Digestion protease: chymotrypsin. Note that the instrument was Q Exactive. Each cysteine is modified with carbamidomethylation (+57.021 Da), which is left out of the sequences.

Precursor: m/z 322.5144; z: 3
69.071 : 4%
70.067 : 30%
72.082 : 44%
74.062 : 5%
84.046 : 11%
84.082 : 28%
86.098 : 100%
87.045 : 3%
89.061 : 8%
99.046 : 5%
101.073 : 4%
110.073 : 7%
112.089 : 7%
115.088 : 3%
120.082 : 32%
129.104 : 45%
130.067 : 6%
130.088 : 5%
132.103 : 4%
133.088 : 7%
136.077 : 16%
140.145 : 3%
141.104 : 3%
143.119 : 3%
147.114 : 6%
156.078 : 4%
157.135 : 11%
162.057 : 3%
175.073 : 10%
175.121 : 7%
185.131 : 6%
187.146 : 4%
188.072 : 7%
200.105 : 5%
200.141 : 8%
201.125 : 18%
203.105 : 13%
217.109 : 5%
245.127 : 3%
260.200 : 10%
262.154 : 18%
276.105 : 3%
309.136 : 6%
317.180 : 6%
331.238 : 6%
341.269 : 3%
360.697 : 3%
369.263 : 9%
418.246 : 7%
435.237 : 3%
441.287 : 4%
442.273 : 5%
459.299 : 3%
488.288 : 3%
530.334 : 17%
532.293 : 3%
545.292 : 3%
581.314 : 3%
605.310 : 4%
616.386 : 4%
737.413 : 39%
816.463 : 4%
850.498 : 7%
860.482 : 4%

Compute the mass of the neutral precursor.
Computed: 964.521 Da. Method: (m/z − 1.00728) × 3.

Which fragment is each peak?
72.082: Imm-V
86.098: Imm-L/I
112.089: Imm-R-NH3
136.077: Imm-Y
175.121: y1
201.125: a2
245.127: y2-NH3
262.154: y2
360.697: y6-NH3²⁺
418.246: y4
581.314: y5
605.310: b5
737.413: y6
850.498: y7

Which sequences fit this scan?
DIRYGVSR
Estimated probability: 0.99

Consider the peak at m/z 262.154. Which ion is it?
m/z 262.154 is y2: the last 2 residues (SR), charge 1+.

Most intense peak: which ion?
Peak at m/z 86.098, assigned Imm-L/I: the immonium ion of leucine or isoleucine.